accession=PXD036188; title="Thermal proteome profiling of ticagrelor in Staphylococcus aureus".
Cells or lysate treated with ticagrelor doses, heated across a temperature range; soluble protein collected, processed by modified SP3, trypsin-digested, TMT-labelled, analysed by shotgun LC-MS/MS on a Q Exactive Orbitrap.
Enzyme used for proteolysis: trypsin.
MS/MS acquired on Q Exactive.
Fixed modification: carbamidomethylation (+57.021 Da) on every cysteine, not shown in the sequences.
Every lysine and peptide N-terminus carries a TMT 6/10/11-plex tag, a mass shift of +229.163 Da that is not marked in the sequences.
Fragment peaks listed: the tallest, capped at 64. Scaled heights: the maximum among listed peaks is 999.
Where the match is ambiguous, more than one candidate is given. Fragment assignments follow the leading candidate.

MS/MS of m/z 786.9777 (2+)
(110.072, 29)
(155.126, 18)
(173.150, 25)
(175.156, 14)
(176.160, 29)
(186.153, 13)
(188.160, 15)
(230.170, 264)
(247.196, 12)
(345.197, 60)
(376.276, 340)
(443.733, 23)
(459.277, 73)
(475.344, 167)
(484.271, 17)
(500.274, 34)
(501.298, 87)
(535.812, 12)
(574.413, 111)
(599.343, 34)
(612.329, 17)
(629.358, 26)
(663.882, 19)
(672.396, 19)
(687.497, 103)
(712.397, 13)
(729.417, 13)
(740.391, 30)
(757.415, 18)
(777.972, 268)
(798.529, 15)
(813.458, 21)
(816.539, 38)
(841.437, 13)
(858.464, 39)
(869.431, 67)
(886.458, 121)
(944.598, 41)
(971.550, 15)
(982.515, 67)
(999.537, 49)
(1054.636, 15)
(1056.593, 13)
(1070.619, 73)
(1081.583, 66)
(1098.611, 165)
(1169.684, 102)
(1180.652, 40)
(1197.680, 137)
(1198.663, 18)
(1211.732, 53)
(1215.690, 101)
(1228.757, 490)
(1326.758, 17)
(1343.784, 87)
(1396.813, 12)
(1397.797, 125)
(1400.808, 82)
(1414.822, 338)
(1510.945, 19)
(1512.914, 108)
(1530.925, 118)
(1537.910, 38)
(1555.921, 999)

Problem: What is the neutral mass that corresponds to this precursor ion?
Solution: The neutral mass is 1571.941 Da, from (m/z − 1.00728) × 2.

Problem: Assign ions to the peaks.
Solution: 230.170 -> tag ion, 345.197 -> b1+, 376.276 -> y1+, 443.733 -> b5++, 475.344 -> y2+, 484.271 -> b2-NH3+, 500.274 -> b6++, 501.298 -> b2+, 574.413 -> y3+, 599.343 -> b8++, 612.329 -> b3-NH3+, 629.358 -> b3+, 687.497 -> y4+, 729.417 -> a4+, 740.391 -> b4-NH3+, 757.415 -> b4+, 777.972 -> prec-H2O++, 798.529 -> y5-H2O+, 816.539 -> y5+, 858.464 -> a5+, 869.431 -> b5-NH3+, 886.458 -> b5+, 944.598 -> y6+, 971.550 -> a6+, 982.515 -> b6-NH3+, 999.537 -> b6+, 1054.636 -> y7-H2O+, 1070.619 -> a7+, 1081.583 -> b7-NH3+, 1098.611 -> b7+, 1169.684 -> a8+, 1180.652 -> b8-NH3+, 1197.680 -> b8+, 1211.732 -> y8-NH3+, 1228.757 -> y8+

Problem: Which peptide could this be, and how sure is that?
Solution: DRQQEIVVK [almost certain, 99%]

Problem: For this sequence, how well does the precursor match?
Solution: Expected m/z 786.9773; deviation +0.5 ppm.

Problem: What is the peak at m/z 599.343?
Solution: The peak at m/z 599.343 belongs to b8++, i.e. the first 8 residues (DRQQEIVV), charge 2+.

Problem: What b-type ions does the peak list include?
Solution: b1, b2, b3, b4, b5, b6, b7 and b8.